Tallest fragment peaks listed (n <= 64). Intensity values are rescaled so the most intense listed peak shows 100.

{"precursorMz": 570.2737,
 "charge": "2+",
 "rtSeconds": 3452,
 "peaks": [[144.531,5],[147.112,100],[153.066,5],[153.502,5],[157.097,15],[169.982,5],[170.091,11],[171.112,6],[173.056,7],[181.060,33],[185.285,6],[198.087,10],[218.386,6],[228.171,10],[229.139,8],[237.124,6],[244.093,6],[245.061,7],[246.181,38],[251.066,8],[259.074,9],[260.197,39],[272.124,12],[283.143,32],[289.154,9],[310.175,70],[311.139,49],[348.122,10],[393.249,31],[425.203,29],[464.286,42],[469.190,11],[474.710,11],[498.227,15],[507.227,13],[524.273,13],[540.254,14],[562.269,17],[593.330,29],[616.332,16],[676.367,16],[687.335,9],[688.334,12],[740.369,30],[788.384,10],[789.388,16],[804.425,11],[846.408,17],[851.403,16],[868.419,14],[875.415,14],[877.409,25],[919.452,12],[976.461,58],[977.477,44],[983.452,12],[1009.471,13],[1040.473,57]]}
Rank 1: VGDQM(ox)EAFVK (confident)
Calculated monoisotopic mass: 1138.5329 Da
Intensity explained: 40%
Ion assignments: y1 147.11; y2 246.18; y3 393.25; y4 464.29; y5 593.33; y6 740.37; y7 868.42; y8 983.45; y9 1040.47; b2 157.10; b3 272.12; y2-H2O 228.17; y6-CH4SO 676.37; y7-CH4SO 804.43; y7-NH3 851.40; y8-CH4SO 919.45; internal M(ox)EA 348.12
Apparently also in the isolation window: NM(ox)STYVDYK, 2+, precursor 568.75. Ions: y2 310.18; y3 425.20; y4 524.27; y5 687.34; y6 788.38; y7 875.42

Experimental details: The sample: organism: Bdellovibrio bacteriovorus; material: cells; extract: whole cell extract; method: Q Exactive, HCD, 120 min gradient. Enzyme: trypsin. Fragmentation was carried out by HCD.